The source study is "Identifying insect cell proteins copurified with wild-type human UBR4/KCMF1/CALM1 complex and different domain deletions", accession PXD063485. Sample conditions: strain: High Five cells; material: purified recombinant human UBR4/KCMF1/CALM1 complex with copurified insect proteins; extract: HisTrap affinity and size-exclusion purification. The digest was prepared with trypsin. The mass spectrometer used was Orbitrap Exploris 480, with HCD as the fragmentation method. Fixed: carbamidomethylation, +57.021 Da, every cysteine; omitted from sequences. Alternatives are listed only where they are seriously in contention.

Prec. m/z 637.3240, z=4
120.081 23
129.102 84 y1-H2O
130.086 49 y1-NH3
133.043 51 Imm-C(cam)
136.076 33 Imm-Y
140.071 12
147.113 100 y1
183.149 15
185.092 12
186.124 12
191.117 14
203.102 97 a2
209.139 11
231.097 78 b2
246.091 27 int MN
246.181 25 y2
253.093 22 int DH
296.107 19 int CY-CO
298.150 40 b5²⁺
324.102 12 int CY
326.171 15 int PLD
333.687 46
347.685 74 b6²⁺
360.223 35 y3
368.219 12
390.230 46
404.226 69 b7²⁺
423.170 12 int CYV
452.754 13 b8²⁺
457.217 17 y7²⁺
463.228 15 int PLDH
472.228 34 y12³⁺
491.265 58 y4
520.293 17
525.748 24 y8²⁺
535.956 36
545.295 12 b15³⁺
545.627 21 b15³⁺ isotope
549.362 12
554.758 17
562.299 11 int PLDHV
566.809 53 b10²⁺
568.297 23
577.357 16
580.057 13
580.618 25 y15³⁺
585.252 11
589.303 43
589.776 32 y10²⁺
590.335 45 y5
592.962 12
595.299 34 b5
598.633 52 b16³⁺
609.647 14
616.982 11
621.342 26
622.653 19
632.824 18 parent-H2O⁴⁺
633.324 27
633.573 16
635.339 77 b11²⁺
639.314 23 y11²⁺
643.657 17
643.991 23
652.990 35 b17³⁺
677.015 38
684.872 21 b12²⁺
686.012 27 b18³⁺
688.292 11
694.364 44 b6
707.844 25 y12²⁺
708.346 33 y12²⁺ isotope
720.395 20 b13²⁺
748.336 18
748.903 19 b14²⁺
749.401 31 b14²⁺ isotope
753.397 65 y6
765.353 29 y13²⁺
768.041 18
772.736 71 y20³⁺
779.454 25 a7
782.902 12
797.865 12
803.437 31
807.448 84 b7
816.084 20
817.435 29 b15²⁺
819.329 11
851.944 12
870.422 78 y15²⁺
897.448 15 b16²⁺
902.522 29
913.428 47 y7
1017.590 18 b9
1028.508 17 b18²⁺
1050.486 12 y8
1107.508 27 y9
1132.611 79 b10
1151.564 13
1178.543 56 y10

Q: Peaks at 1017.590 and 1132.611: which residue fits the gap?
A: The spacing comes out at 115.021. That corresponds to aspartate (D), residue mass 115.027.

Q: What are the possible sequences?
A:
1. TEAHRVLPLDHVAGHCYVMNVK: 99%